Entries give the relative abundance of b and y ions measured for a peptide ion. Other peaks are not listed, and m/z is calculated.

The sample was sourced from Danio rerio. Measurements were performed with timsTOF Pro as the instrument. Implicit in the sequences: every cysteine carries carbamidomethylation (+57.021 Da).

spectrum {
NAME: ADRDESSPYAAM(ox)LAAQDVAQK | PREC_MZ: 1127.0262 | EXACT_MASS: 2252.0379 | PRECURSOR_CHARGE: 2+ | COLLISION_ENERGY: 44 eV
peak_mz  Int.  Annotation
445.28  682  y4
458.20  777  b4
560.30  349  y5
587.24  634  b5
674.27  602  b6
688.36  523  y6
759.40  729  y7
761.31  999  b7
830.44  555  y8
1021.42  619  b9
1161.59  936  y11
1163.50  682  b11
}

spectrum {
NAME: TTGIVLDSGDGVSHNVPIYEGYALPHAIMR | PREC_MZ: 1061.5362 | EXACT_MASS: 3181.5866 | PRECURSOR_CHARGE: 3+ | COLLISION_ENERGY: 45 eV
peak_mz  Int.  Annotation
260.12  999  b3
306.16  484  y2
362.70  525  y6^2
373.21  242  b4
419.24  838  y7^2
419.24  91  y3
472.28  363  b5
490.28  575  y4
585.36  646  b6
627.34  474  y5
629.32  101  y11^2
700.39  414  b7
710.86  353  y12^2
724.39  343  y6
727.35  565  b15^2
776.88  726  b16^2
815.92  394  y14^2
837.48  343  y7
865.46  101  y15^2
881.95  343  b18^2
908.51  444  y8
959.47  91  b10
963.48  323  b19^2
991.01  605  y17^2
1028.01  394  b20^2
1034.53  141  y18^2
1056.52  525  b21^2
1071.58  111  y9
1138.05  202  b22^2
1173.57  787  b23^2
1198.59  91  y22^2
1230.11  414  b24^2
1242.11  636  y23^2
1257.64  605  y11
1299.62  293  y24^2
1339.65  91  b14
1356.17  111  y25^2
1405.70  101  y26^2
1490.75  353  y28^2
1552.76  343  b16
1630.84  676  y14
}

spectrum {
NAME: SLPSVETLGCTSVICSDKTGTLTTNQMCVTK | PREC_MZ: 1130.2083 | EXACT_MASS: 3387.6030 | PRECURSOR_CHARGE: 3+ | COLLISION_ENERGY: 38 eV
peak_mz  Int.  Annotation
248.16  355  y2
298.18  131  b3
385.21  131  b4
484.28  315  b5
507.26  263  y4
598.29  460  y10^2
613.32  683  b6
714.37  434  b7
766.36  670  y6
827.45  250  b8
849.41  329  y15^2
880.40  118  y7
884.47  158  b9
967.96  131  b18^2
972.94  999  y17^2
1145.55  368  b11
1232.58  315  b12
1253.08  250  y22^2
1255.11  526  b24^2
1281.59  118  y23^2
1338.13  460  y24^2
1388.65  670  y25^2
1454.70  447  y13
1594.75  736  y29^2
}

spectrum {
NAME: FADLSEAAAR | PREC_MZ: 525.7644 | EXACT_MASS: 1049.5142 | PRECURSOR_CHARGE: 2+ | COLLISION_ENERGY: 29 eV
peak_mz  Int.  Annotation
219.11  47  b2
317.19  64  y3
334.14  247  b3
388.23  204  y4
447.22  117  b4
517.27  300  y5
534.26  82  b5
604.30  999  y6
717.39  280  y7
734.34  49  b7
832.42  501  y8
876.41  74  b9
903.45  169  y9
}

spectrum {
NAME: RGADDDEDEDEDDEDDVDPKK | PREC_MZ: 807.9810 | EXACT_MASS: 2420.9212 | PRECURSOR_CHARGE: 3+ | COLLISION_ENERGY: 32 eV
peak_mz  Int.  Annotation
275.21  259  y2
285.17  178  b3
372.26  999  y3
400.19  356  b4
408.71  270  y7^2
437.66  248  b8^2
473.23  59  y8^2
487.29  238  y4
502.18  238  b9^2
515.22  178  b5
559.70  194  b10^2
586.36  194  y5
588.26  270  y10^2
630.25  254  b6
652.78  324  y11^2
681.73  59  b12^2
701.38  70  y6
710.29  302  y12^2
739.25  302  b13^2
759.29  205  b7
774.81  200  y13^2
803.77  443  b14^2
816.41  119  y7
832.33  205  y14^2
861.28  200  b15^2
874.32  221  b8
918.79  108  b16^2
945.45  49  y8
954.36  232  y16^2
1003.36  437  b9
1011.87  324  y17^2
1025.84  216  b18^2
1060.48  108  y9
1074.37  189  b19^2
1118.39  211  b10
1175.51  200  y10
1247.43  157  b11
1362.46  157  b12
}

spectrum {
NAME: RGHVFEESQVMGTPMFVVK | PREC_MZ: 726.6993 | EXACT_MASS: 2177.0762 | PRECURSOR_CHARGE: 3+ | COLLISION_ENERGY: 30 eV
peak_mz  Int.  Annotation
246.18  201  y2
299.17  375  b5^2
345.25  285  y3
351.19  248  b3
360.71  418  y6^2
363.69  338  b6^2
411.23  254  y7^2
428.21  307  b7^2
450.26  418  b4
471.73  534  b8^2
492.32  111  y4
505.26  185  y9^2
535.75  999  b9^2
554.80  254  y10^2
585.29  592  b10^2
597.33  185  b5
623.36  180  y5
650.81  296  b11^2
662.34  248  y12^2
679.32  349  b12^2
720.41  333  y6
726.37  507  b6
729.84  365  b13^2
791.39  48  y14^2
821.46  122  y7
843.89  53  b15^2
855.41  95  b7
878.48  344  y8
914.45  137  y16^2
917.42  106  b16^2
942.44  106  b8
1009.52  259  y9
1011.49  48  y18^2
1070.50  69  b9
1108.59  248  y10
1169.57  48  b10
1236.65  48  y11
1357.63  116  b12
}

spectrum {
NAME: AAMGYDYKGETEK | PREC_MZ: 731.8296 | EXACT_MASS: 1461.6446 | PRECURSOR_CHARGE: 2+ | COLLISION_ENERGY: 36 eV
peak_mz  Int.  Annotation
331.14  449  b4
377.20  618  y3
494.21  101  b5
506.25  483  y4
563.27  842  y5
609.23  112  b6
691.36  370  y6
772.30  258  b7
854.43  999  y7
957.41  258  b9
969.45  258  y8
1086.46  112  b10
1132.52  112  y9
1189.54  135  y10
}

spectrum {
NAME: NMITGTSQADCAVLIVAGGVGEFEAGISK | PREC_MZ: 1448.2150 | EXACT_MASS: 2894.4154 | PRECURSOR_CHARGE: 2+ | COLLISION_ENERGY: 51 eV
peak_mz  Int.  Annotation
359.17  714  b3
404.25  324  y4
460.22  519  b4
475.29  493  y5
604.33  999  y6
618.29  117  b6
751.40  117  y7
904.42  363  b9
937.46  480  y9
1019.45  246  b10
1150.57  493  y12
1221.61  597  y13
1320.68  117  y14
1349.58  260  b13
}